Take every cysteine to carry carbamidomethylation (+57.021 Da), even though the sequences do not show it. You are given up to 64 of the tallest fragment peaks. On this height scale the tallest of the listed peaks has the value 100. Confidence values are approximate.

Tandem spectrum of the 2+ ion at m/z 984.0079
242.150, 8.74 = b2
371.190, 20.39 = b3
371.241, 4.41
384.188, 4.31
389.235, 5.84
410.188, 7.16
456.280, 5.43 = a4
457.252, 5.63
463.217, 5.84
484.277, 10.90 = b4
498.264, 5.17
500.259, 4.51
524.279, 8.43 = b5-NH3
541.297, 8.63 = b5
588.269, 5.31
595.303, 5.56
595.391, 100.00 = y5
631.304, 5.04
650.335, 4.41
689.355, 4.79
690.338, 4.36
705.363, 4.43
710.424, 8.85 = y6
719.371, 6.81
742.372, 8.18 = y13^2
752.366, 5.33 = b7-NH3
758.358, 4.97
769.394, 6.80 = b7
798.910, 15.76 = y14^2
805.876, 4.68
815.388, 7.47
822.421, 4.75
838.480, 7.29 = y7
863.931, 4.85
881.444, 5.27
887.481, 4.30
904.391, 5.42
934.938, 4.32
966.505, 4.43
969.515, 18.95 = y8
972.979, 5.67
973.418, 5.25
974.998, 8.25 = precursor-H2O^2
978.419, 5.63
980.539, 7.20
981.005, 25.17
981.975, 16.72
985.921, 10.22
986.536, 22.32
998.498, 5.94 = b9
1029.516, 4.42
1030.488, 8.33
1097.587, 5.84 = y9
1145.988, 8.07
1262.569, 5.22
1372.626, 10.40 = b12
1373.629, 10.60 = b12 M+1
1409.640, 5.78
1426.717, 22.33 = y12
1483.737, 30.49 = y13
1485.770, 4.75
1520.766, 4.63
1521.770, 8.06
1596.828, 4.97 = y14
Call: LQELGPMTQMQDPPLLR (confident, 99%)
Calculated monoisotopic mass: 1966.0016 Da
Intensity explained: 54%
Bond coverage: 10 of 16
Observed mass: 1966.001 Da
Stretches of unproven order: L1-Q2, P6-M7, P13-R17

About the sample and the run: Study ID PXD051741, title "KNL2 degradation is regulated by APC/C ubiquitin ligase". Material from Arabidopsis thaliana was analysed. Conditions of this sample: extract: IgG bead affinity purification, in-gel tryptic digest. The proteins had been digested by trypsin. Analysis was carried out on maXis.